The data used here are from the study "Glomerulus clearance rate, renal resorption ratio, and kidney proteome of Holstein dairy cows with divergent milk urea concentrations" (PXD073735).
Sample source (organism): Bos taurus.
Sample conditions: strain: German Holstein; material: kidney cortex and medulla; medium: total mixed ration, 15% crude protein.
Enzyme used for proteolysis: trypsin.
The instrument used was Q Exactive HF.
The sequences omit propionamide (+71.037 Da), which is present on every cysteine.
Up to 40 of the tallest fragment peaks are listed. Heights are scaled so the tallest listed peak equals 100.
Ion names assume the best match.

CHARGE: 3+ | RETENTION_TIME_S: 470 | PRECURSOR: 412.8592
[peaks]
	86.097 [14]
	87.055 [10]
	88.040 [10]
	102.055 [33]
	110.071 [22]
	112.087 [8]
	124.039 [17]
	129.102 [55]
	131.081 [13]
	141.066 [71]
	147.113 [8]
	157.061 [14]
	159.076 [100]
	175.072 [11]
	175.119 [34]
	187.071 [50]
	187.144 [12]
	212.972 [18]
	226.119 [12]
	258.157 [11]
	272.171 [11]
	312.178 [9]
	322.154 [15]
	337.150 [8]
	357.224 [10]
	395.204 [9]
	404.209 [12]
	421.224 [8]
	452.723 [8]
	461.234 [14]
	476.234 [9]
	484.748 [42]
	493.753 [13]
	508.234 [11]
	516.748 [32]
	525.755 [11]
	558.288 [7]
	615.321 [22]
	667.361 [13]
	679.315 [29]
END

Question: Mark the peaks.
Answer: 175.12: y1 +R, 322.15: y2 +M[+15.9949], 421.22: y3 +V, 679.32: y6 +GSN, 404.21: y7^2 +K, 461.23: y8^2 +N, 525.76: y9^2 +E, 187.07: b2 +GE, 258.16: y2-CH4SO, 357.22: y3-CH4SO, 615.32: y6-CH4SO, 395.20: y7-H2O^2, 452.72: y8-NH3^2, 493.75: y9-CH4SO^2, 516.75: y9-H2O^2, 159.08: a2, 87.06: imm N, 102.06: imm E, 112.09: imm R-NH3

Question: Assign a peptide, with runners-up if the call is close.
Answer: GEENKGSNVM[+15.9949]R
Posterior probability: 0.99

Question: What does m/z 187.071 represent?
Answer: mz=187.071; ion=b2; description=the first 2 residues (GE), charge 1+